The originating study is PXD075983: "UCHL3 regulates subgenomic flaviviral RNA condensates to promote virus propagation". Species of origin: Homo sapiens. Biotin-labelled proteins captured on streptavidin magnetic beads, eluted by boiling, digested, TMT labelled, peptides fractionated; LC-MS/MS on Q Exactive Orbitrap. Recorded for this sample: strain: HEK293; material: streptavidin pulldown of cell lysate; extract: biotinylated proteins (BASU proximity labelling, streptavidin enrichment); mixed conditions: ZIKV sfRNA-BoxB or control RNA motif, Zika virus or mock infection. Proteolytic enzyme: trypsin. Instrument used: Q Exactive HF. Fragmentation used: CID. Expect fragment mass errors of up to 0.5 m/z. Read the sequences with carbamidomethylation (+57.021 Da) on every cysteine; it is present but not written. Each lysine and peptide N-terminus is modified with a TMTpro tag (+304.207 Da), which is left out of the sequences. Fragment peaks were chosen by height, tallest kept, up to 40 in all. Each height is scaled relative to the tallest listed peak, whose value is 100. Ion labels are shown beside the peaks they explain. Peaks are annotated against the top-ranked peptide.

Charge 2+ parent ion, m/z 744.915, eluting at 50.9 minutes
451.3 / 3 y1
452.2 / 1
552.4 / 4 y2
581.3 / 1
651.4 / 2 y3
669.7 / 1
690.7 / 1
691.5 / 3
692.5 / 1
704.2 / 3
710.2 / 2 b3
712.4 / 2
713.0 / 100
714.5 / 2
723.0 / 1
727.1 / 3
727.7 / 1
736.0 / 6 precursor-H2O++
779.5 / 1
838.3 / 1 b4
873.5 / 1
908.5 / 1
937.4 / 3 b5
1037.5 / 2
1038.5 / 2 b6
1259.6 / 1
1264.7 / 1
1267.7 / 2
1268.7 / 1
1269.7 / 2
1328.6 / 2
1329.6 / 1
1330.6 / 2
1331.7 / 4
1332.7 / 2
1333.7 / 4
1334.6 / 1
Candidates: {"M[+15.9949]EEQVTK": "90%"}
Modified residues: oxidation on M1 | Explained intensity: 13% | Bonds covered: 4 of 6 | Protein match: Biogenesis of lysosome-related organelles complex 1 subunit 4 (BLOC1S4, Q9NUP1) | Observed mass: 1487.815 Da